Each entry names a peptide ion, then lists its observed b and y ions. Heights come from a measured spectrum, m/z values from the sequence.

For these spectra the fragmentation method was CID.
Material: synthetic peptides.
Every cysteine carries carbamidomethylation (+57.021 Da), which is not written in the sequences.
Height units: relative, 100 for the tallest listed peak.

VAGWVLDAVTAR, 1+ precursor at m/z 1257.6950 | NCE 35
414.214,2 b_4
446.272,1 y_4
513.282,2 b_5
517.309,100 y_5
626.366,4 b_6
632.336,7 y_6
741.393,5 b_7
745.420,2 y_7
812.430,12 b_8
844.489,5 y_8
911.499,4 b_9
1012.546,3 b_10
1030.568,5 y_9
1083.583,3 b_11
1087.589,24 y_10
1158.627,3 y_11

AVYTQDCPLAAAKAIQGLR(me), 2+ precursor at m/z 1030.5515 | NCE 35
334.176,1 b_3
359.240,3 y_3
435.224,4 b_4
471.298,2 y_9++
487.299,11 y_4
506.817,1 y_10++
563.282,3 b_5
600.383,14 y_5
611.885,6 y_12++
671.420,38 y_6
678.309,9 b_6
691.900,54 y_13++
695.345,2 b_13++
749.414,10 y_14++
799.515,30 y_7
813.443,14 y_15++
838.340,5 b_7
851.435,1 b_16++
863.967,48 y_16++
870.552,45 y_8
879.946,2 b_17++
935.393,1 b_8
936.488,10 b_18++
941.589,61 y_9
945.499,66 y_17++
995.033,7 y_18++
1012.626,49 y_10
1048.477,3 b_9
1119.514,8 b_10
1125.710,7 y_11
1190.551,7 b_11
1222.763,100 y_12
1261.588,5 b_12
1382.794,57 y_13
1389.683,2 b_13
1460.720,7 b_14
1497.821,28 y_14
1573.804,9 b_15
1625.879,8 y_15
1701.863,6 b_16
1726.927,3 y_16
1871.968,4 b_18
1889.990,1 y_17

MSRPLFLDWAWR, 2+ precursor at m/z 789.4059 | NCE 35
361.198,2 y_2
375.181,9 b_3
432.235,2 y_3
585.318,2 b_5
602.319,3 y_9++
609.310,1 b_10++
618.315,100 y_4
680.370,3 y_10++
702.350,1 b_11++
723.886,2 y_11++
732.386,3 b_6
733.342,6 y_5
845.470,3 b_7
846.426,4 y_6
960.497,93 b_8
993.494,5 y_7
1106.578,1 y_8
1146.576,3 b_9
1203.631,29 y_9
1217.614,8 b_10
1403.693,5 b_11

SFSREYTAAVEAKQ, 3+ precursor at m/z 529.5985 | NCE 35
235.108,1 b_2
275.171,4 y_2
287.663,10 y_5++
323.182,6 y_6++
346.208,16 y_3
358.701,4 y_7++
385.677,2 b_6++
409.224,2 y_8++
436.201,6 b_7++
471.719,23 b_8++
475.251,46 y_4
478.241,2 b_4
507.238,27 b_9++
556.772,22 b_10++
574.320,36 y_5
607.283,5 b_5
621.293,22 b_11++
645.357,16 y_6
656.812,18 b_12++
676.844,15 y_12++
716.394,6 y_7
720.859,100 b_13++
770.347,3 b_6
817.441,2 y_8
871.394,5 b_7
942.432,7 b_8
1013.469,11 b_9
1112.537,4 b_10
1241.580,1 b_11
1312.617,6 b_12

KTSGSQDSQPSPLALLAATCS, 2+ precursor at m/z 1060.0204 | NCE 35
367.128,7 y_3
438.165,7 y_4
461.235,2 b_5
509.202,10 y_5
589.294,3 b_6
622.286,11 y_6
692.839,8 b_14++
704.321,12 b_7
735.371,10 y_7
749.381,5 b_15++
791.353,12 b_8
805.923,6 b_16++
806.408,8 y_8
841.441,19 b_17++
876.960,16 b_18++
919.412,100 b_9
927.484,36 b_19++
1007.499,15 b_20++
1016.464,26 b_10
1103.496,26 b_11
1200.549,68 b_12
1313.633,17 b_13
1328.688,7 y_13
1384.670,24 b_14
1415.720,7 y_14
1497.754,33 b_15
1530.747,3 y_15
1610.838,40 b_16
1681.875,29 b_17
1752.913,22 b_18
1802.859,1 y_18
1853.960,4 b_19

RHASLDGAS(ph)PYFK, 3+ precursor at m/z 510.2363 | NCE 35
147.113,2 y_1
183.106,7 b_3++
226.622,19 b_4++
229.126,11 y_3++
277.652,5 y_4++
283.164,18 b_5++
294.181,29 y_2
340.677,100 b_6++
361.151,8 y_5++
365.204,21 b_3
369.188,42 b_7++
396.670,20 y_6++
404.707,31 b_8++
425.181,53 y_7++
452.236,49 b_4
457.245,15 y_3
482.694,68 y_8++
488.206,20 b_9++
539.236,16 y_9++
554.297,63 y_4
565.320,44 b_5
582.752,7 y_10++
618.271,10 y_11++
680.347,32 b_6
686.800,2 y_12++
691.798,18 b_12++
721.296,44 y_5
737.369,8 b_7
792.333,21 y_6
808.406,96 b_8
849.354,56 y_7
964.381,27 y_8
1077.465,3 y_9

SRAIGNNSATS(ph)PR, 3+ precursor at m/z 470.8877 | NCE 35
158.092,1 b_3++
175.119,5 y_1
214.634,1 b_4++
220.089,1 y_3++
243.145,1 b_5++
244.140,13 b_2
270.613,5 y_4++
272.172,33 y_2
300.167,9 b_6++
306.131,49 y_5++
315.178,2 b_3
349.647,7 y_6++
357.188,32 b_7++
400.704,100 b_8++
406.669,11 y_7++
428.262,71 b_4
436.223,49 b_9++
439.170,85 y_3
463.690,4 y_8++
485.283,5 b_5
486.746,13 b_10++
492.201,6 y_9++
540.218,83 y_4
548.743,2 y_10++
570.246,9 b_11++
584.261,17 y_11++
599.326,12 b_6
611.255,100 y_5
618.772,5 b_12++
662.312,6 y_12++
698.287,13 y_6
713.369,9 b_7
800.401,19 b_8
871.438,1 b_9

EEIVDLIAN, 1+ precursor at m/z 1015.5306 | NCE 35
372.177,1 b_3
471.245,2 b_4
545.293,4 y_5
586.272,4 b_5
644.361,3 y_6
699.356,38 b_6
757.445,2 y_7
812.440,100 b_7
883.477,73 b_8
886.488,2 y_8

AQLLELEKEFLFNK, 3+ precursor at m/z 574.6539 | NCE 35
200.103,6 b_2
313.187,3 b_3
408.224,2 y_3
521.308,2 y_4
527.793,2 b_9++
584.324,2 y_9++
648.845,4 y_10++
668.377,2 y_5
705.387,24 y_11++
761.929,100 y_12++
797.419,1 y_6
825.959,1 y_13++

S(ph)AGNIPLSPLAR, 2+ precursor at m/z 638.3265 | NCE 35
377.235,2 y_7++
410.107,5 b_4
433.777,1 y_8++
456.293,10 y_4
490.798,2 y_9++
519.309,2 y_10++
523.191,52 b_5
543.325,8 y_5
620.244,3 b_6
656.409,2 y_6
733.328,2 b_7
753.462,100 y_7
820.360,2 b_8
866.546,7 y_8
980.589,1 y_9